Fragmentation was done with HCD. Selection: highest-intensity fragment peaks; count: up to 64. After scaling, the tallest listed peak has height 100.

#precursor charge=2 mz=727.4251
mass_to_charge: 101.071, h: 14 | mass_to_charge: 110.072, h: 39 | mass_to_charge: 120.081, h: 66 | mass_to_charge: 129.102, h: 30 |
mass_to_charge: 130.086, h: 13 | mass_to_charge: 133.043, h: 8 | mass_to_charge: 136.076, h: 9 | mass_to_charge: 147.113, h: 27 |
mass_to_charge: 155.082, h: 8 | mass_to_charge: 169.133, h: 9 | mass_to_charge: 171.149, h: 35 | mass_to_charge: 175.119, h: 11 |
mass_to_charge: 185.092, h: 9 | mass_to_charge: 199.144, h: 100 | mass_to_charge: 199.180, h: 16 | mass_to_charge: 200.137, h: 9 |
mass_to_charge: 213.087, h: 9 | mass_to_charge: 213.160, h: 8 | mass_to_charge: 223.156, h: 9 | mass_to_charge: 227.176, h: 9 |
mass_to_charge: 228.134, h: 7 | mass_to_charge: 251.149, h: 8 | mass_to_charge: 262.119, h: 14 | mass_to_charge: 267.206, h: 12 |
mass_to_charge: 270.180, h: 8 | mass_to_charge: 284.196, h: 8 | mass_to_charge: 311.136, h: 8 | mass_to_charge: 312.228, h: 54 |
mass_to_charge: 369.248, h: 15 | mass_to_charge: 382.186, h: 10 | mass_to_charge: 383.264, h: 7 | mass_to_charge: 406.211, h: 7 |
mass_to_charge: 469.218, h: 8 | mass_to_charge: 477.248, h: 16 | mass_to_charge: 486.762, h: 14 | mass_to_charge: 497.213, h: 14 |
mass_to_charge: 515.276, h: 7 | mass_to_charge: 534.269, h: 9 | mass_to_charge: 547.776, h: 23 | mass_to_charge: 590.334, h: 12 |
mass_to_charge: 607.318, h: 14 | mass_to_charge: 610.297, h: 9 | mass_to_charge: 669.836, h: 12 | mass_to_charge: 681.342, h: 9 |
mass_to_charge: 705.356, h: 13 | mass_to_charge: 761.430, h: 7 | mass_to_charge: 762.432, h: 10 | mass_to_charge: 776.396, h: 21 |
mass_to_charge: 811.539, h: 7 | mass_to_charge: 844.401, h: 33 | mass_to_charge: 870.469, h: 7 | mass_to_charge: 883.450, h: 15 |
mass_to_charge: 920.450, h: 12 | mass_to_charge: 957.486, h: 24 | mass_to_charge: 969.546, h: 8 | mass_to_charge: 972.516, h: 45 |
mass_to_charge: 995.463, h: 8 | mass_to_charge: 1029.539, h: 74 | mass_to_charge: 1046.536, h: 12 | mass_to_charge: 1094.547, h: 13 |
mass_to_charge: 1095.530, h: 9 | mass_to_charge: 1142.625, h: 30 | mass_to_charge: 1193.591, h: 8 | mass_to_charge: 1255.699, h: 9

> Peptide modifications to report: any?
No.

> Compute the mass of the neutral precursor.
It comes to 1452.836 Da, via (m/z − 1.00728) × 2.

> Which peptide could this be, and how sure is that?
VVILGPVADIAMQK [very high, 99%]

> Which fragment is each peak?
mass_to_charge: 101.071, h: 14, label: immonium Q | mass_to_charge: 110.072, h: 39, label: ? | mass_to_charge: 120.081, h: 66, label: ? | mass_to_charge: 129.102, h: 30, label: y1-H2O |
mass_to_charge: 130.086, h: 13, label: y1-NH3 | mass_to_charge: 133.043, h: 8, label: ? | mass_to_charge: 136.076, h: 9, label: ? | mass_to_charge: 147.113, h: 27, label: y1 |
mass_to_charge: 155.082, h: 8, label: internal-GP | mass_to_charge: 169.133, h: 9, label: ? | mass_to_charge: 171.149, h: 35, label: a2 | mass_to_charge: 175.119, h: 11, label: ? |
mass_to_charge: 185.092, h: 9, label: ? | mass_to_charge: 199.144, h: 100, label: b2 | mass_to_charge: 199.180, h: 16, label: internal-IL-CO | mass_to_charge: 200.137, h: 9, label: ? |
mass_to_charge: 213.087, h: 9, label: ? | mass_to_charge: 213.160, h: 8, label: internal-VI | mass_to_charge: 223.156, h: 9, label: ? | mass_to_charge: 227.176, h: 9, label: internal-IL |
mass_to_charge: 228.134, h: 7, label: ? | mass_to_charge: 251.149, h: 8, label: ? | mass_to_charge: 262.119, h: 14, label: ? | mass_to_charge: 267.206, h: 12, label: ? |
mass_to_charge: 270.180, h: 8, label: ? | mass_to_charge: 284.196, h: 8, label: internal-ILG | mass_to_charge: 311.136, h: 8, label: ? | mass_to_charge: 312.228, h: 54, label: b3 |
mass_to_charge: 369.248, h: 15, label: ? | mass_to_charge: 382.186, h: 10, label: ? | mass_to_charge: 383.264, h: 7, label: internal-VILG | mass_to_charge: 406.211, h: 7, label: y3 |
mass_to_charge: 469.218, h: 8, label: ? | mass_to_charge: 477.248, h: 16, label: y4 | mass_to_charge: 486.762, h: 14, label: y9++ | mass_to_charge: 497.213, h: 14, label: ? |
mass_to_charge: 515.276, h: 7, label: y10++ | mass_to_charge: 534.269, h: 9, label: ? | mass_to_charge: 547.776, h: 23, label: ? | mass_to_charge: 590.334, h: 12, label: y5 |
mass_to_charge: 607.318, h: 14, label: ? | mass_to_charge: 610.297, h: 9, label: ? | mass_to_charge: 669.836, h: 12, label: ? | mass_to_charge: 681.342, h: 9, label: ? |
mass_to_charge: 705.356, h: 13, label: y6 | mass_to_charge: 761.430, h: 7, label: ? | mass_to_charge: 762.432, h: 10, label: ? | mass_to_charge: 776.396, h: 21, label: y7 |
mass_to_charge: 811.539, h: 7, label: ? | mass_to_charge: 844.401, h: 33, label: ? | mass_to_charge: 870.469, h: 7, label: ? | mass_to_charge: 883.450, h: 15, label: ? |
mass_to_charge: 920.450, h: 12, label: ? | mass_to_charge: 957.486, h: 24, label: ? | mass_to_charge: 969.546, h: 8, label: ? | mass_to_charge: 972.516, h: 45, label: y9 |
mass_to_charge: 995.463, h: 8, label: ? | mass_to_charge: 1029.539, h: 74, label: y10 | mass_to_charge: 1046.536, h: 12, label: ? | mass_to_charge: 1094.547, h: 13, label: ? |
mass_to_charge: 1095.530, h: 9, label: ? | mass_to_charge: 1142.625, h: 30, label: y11 | mass_to_charge: 1193.591, h: 8, label: ? | mass_to_charge: 1255.699, h: 9, label: y12

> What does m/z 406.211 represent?
The ion observed at m/z 406.211 is y3. It represents the last 3 residues (MQK), charge 1+.